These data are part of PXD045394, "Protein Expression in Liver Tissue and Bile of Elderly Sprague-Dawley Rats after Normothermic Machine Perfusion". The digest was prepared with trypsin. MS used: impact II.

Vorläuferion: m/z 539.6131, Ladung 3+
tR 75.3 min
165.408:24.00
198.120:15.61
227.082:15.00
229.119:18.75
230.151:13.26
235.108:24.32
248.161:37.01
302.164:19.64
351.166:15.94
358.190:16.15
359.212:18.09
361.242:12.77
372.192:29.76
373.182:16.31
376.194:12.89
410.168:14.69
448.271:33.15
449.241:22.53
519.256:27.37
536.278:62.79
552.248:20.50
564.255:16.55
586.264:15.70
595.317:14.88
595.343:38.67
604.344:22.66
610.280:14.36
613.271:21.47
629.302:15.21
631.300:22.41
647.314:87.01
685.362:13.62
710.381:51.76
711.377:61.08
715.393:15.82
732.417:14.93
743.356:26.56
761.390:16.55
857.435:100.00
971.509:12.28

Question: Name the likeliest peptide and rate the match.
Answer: KENFQIFDFSLTK (secure, 99%)

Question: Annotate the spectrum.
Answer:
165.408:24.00 [?]
198.120:15.61 [?]
227.082:15.00 [?]
229.119:18.75 [?]
230.151:13.26 [a2]
235.108:24.32 [int(FS)]
248.161:37.01 [y2]
302.164:19.64 [?]
351.166:15.94 [?]
358.190:16.15 [?]
359.212:18.09 [?]
361.242:12.77 [y3]
372.192:29.76 [b3]
373.182:16.31 [?]
376.194:12.89 [?]
410.168:14.69 [int(FDF)]
448.271:33.15 [y4]
449.241:22.53 [int(FSLT)]
519.256:27.37 [b4]
536.278:62.79 [?]
552.248:20.50 [?]
564.255:16.55 [?]
586.264:15.70 [?]
595.317:14.88 [?]
595.343:38.67 [y5]
604.344:22.66 [?]
610.280:14.36 [?]
613.271:21.47 [?]
629.302:15.21 [b5-18]
631.300:22.41 [?]
647.314:87.01 [b5]
685.362:13.62 [?]
710.381:51.76 [y6]
711.377:61.08 [?]
715.393:15.82 [?]
732.417:14.93 [?]
743.356:26.56 [?]
761.390:16.55 [?]
857.435:100.00 [y7]
971.509:12.28 [?]

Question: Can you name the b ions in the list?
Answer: b3, b4 and b5.

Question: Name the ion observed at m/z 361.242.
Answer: Ion y3 is the peak at m/z 361.242: the last 3 residues (LTK), charge 1+.

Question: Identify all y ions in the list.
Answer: y2, y3, y4, y5, y6 and y7.